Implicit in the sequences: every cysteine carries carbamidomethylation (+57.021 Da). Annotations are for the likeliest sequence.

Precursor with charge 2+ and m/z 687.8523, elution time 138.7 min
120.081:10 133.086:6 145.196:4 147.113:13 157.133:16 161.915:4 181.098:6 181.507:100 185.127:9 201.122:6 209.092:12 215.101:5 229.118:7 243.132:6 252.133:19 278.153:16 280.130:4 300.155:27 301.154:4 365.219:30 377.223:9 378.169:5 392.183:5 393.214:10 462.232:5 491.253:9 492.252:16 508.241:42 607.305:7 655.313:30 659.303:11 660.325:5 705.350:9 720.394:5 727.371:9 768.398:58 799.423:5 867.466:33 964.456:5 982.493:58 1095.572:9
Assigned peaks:
- 147.11: y1
- 157.13: int AL-CO
- 181.10: a2
- 185.13: int AL
- 201.12: int LD-CO
- 209.09: b2
- 215.10: int DV
- 229.12: int LD
- 252.13: a3
- 278.15: y2
- 280.13: b3
- 300.16: int ALD
- 365.22: a4
- 377.22: y3
- 378.17: int YDV
- 392.18: int LYD
- 393.21: b4
- 491.25: int DVLY
- 492.25: y4
- 508.24: b5
- 607.31: b6
- 655.31: y5
- 720.39: b7
- 768.40: y6
- 867.47: y7
- 982.49: y8
- 1095.57: y9
Proposed peptide: (pyro)-QPALDVLYDVMK, 0.99
Mods: cyclisation to pyroglutamate on the N-terminus | Elemental formula: C63H99N13O19S | Monoisotopic mass: 1373.6901 Da

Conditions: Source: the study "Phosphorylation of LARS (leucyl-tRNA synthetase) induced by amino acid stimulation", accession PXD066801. The sample was obtained from Homo sapiens. Experimental condition: strain: HEK293T; material: cells; genotype: overexpression of FLAG-tagged LARS; extract: anti-FLAG affinity purification, in-gel digest of LARS band. Peptides were generated by digestion with trypsin. The measurements were made on Orbitrap Eclipse.